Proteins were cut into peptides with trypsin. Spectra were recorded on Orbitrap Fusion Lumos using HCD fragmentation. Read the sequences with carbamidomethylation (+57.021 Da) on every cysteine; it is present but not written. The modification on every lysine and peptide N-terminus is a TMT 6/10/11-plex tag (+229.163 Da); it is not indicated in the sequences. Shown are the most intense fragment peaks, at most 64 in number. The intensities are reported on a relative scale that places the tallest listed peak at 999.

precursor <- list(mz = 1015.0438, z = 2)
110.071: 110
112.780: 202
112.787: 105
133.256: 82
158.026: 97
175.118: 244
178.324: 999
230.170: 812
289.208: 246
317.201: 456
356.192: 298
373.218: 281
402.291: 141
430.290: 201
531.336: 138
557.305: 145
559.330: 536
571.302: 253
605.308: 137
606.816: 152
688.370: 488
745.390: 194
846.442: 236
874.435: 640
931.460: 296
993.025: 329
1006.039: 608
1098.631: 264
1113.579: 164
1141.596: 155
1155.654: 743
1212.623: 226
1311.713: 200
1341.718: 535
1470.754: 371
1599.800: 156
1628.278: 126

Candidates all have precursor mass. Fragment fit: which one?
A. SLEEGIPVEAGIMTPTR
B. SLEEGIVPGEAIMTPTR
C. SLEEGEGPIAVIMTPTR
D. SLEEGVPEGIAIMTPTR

The peptide is SLEEGEGPIAVIMTPTR (C). For the b and y ions, the match counts are 13 for A, 12 for B, 18 for C and 12 for D.

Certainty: very strong, 99%
Peak annotations:
y1 +R: 175.118
y3 +PT: 373.218
y5 +MT: 605.308
y10: 1098.631
y11 +G: 1155.654
y13 +GE: 1341.718
y14 +E: 1470.754
y15 +E: 1599.800
b1 +S: 317.201
b2 +L: 430.290
b3 +E: 559.330
b4 +E: 688.370
b5 +G: 745.390
b6 +E: 874.435
b7 +G: 931.460
b9 +PI: 1141.596
b10 +A: 1212.623
b11 +V: 1311.713
y3-NH3: 356.192
a1: 289.208
a2: 402.291
a3: 531.336
a6: 846.442
precursor-H2O(2+): 1006.039
tag ion: 230.170